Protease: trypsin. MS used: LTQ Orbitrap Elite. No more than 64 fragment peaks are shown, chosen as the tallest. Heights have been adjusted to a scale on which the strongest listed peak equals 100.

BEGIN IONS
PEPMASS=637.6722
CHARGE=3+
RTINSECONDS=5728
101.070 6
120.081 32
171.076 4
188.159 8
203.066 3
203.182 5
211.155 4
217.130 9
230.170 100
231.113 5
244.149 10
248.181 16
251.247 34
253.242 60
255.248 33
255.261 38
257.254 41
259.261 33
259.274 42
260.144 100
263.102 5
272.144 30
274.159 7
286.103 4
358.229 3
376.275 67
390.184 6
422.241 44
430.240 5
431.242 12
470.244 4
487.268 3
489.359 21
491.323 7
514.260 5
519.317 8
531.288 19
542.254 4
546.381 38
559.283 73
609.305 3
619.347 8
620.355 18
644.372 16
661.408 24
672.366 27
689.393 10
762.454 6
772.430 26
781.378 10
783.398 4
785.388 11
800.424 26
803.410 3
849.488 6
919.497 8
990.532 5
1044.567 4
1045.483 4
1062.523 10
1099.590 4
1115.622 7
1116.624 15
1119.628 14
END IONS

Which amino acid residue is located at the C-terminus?
Lysine, symbol K.

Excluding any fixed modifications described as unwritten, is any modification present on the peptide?
Yes. Reportable: a TMT 6/10/11-plex tag on K15.

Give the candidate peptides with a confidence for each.
RVSSELQFDSTDGIK[TMT6plex] (0.99)

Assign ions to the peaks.
101.070 (Q immonium), 120.081 (b2-17^2+), 230.170 (whole tag), 376.275 (y1), 430.240 (b4), 489.359 (y2), 531.288 (a5), 542.254 (b5-17), 546.381 (y3), 559.283 (b5), 644.372 (a6), 661.408 (y4), 672.366 (b6), 762.454 (y5), 772.430 (a7), 783.398 (b7-17), 800.424 (b7), 849.488 (y6), 1062.523 (b9)

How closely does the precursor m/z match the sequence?
The expected m/z is 637.6722, making the error 0.0 ppm.

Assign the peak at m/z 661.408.
The ion observed at m/z 661.408 is y4. It represents the last 4 residues (DGIK), charge 1+.